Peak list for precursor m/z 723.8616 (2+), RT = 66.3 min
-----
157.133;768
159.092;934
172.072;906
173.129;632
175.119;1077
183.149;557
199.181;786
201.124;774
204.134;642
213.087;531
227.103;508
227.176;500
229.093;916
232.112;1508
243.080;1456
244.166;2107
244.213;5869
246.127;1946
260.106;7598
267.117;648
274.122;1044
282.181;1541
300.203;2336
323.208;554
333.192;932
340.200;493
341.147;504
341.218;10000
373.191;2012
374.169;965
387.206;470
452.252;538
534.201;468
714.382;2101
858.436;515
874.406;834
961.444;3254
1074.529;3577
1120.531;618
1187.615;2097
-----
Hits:
1. VC(+57.02)ILSC(+57.02)PFEPPK (0.99)
Modifications: carbamidomethylation on C2 and carbamidomethylation on C6
Molecular formula: C65H103N15O18S2
Calculated mass: 1445.7047 Da
Intensity explained: 68%
Bonds covered: 7 of 11
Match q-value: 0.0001
Protein match: T-complex protein 1 subunit epsilon (EHI_155450, C4LW96)
Protein positions: 243-254
Neutral mass: 1445.709 Da
Order taken from the database: V1-C2, P7-E9, P11-K12
Labelled peaks:
-----
157.133;768 <?>
159.092;934 <?>
172.072;906 <?>
173.129;632 <int(LS-CO)>
175.119;1077 <?>
183.149;557 <?>
199.181;786 <int(IL-CO)>
201.124;774 <int(LS)>
204.134;642 <?>
213.087;531 <?>
227.103;508 <int(EP)>
227.176;500 <int(IL)>
229.093;916 <?>
232.112;1508 <a2>
243.080;1456 <?>
244.166;2107 <y2>
244.213;5869 <?>
246.127;1946 <int(C(+57.02)I-CO)>
260.106;7598 <b2>
267.117;648 <?>
274.122;1044 <int(C(+57.02)I)>
282.181;1541 <?>
300.203;2336 <?>
323.208;554 <y3-H2O>
333.192;932 <?>
340.200;493 <?>
341.147;504 <?>
341.218;10000 <y3>
373.191;2012 <b3>
374.169;965 <int(PFE)>
387.206;470 <int(C(+57.02)IL)>
452.252;538 <y4-H2O>
534.201;468 <int(C(+57.02)PFE)>
714.382;2101 <y6>
858.436;515 <?>
874.406;834 <y7>
961.444;3254 <y8>
1074.529;3577 <y9>
1120.531;618 <?>
1187.615;2097 <y10>
-----

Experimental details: Species sampled: Entamoeba histolytica HM-1:IMSS. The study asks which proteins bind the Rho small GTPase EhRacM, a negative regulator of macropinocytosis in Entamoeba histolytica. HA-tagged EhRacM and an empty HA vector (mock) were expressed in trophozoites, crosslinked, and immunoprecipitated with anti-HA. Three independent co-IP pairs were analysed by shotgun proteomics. Experimental condition: strain: HM-1:IMSS; material: trophozoites; genotype: empty vector (pEhEx-HA mock); treatment: DSP crosslinking; medium: BIS medium; extract: anti-HA co-immunoprecipitation eluate. Digestion of the proteins employed trypsin. The instrument was Orbitrap Fusion Lumos.